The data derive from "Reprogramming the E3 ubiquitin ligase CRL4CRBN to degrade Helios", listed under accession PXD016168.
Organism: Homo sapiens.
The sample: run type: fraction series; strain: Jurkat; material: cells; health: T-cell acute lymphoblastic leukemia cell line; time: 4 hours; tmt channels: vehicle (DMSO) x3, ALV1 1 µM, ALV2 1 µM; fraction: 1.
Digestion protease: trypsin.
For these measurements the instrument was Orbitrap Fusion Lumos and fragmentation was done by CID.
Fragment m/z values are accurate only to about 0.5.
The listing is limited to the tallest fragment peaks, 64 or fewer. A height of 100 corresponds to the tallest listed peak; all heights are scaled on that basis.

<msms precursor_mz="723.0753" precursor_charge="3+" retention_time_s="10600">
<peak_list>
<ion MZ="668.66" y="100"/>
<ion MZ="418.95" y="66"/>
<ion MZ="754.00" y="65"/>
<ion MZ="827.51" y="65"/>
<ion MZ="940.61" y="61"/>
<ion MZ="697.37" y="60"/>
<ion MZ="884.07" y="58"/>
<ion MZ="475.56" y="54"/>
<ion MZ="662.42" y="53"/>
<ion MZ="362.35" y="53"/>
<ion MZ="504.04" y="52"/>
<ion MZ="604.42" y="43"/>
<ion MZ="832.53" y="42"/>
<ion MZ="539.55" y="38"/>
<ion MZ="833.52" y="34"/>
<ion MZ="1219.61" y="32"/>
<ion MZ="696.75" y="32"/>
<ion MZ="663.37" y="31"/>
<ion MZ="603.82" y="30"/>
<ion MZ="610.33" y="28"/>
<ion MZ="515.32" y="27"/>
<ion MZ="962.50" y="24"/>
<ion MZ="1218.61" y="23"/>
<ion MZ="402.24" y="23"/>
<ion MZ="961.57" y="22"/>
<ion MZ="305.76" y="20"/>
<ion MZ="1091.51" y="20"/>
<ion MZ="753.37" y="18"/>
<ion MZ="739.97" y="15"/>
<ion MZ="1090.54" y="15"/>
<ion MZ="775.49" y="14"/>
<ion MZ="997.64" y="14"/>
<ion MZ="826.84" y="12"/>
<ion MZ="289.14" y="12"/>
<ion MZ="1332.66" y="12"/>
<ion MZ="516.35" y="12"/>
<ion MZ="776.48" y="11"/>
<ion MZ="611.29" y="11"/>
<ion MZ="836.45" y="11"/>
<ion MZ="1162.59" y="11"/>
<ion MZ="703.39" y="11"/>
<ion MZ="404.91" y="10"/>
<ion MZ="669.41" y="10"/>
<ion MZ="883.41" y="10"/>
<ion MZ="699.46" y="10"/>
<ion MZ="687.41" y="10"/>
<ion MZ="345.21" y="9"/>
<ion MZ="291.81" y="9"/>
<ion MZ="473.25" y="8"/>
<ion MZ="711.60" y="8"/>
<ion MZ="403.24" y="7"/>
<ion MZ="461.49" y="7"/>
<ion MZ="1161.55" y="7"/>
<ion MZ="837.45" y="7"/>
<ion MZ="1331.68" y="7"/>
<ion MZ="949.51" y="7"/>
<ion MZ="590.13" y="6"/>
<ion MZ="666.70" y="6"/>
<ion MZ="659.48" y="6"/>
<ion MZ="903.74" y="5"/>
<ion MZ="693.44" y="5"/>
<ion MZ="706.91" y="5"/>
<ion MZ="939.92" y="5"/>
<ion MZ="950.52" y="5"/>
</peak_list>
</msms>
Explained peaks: 289.14 y2+, 305.76 b3++, 345.21 b1+, 362.35 b4++, 402.24 y3+, 403.24 y3+ M+1, 418.95 b5++, 473.25 b2+, 475.56 b6++, 504.04 b7++, 515.32 y4+, 516.35 y4+ M+1, 539.55 b8++, 603.82 b9++, 610.33 b3+, 611.29 b3+ M+1, 659.48 b10-H2O++, 662.42 y5+, 666.70 y12++, 668.66 b10++, 696.75 b11++, 753.37 b12++, 775.49 y6+, 826.84 b13++, 832.53 y7+, 836.45 b5+, 837.45 b5+ M+1, 883.41 b14++, 939.92 b15++, 949.51 b6+, 950.52 b6+ M+1, 961.57 y8+, 1090.54 y9+, 1161.55 y10+, 1218.61 y11+, 1331.68 y12+
Proposed sequence: [+229.1629]-DQHLLLGAEEGIFILNR
Estimated probability: 0.99
Next best: none
Formula: C95[13C]4H160N25[15N]O28
Calculated mass: 2166.2000 Da
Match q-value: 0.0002
Taxon: Homo sapiens
Measured neutral mass: 2166.204 Da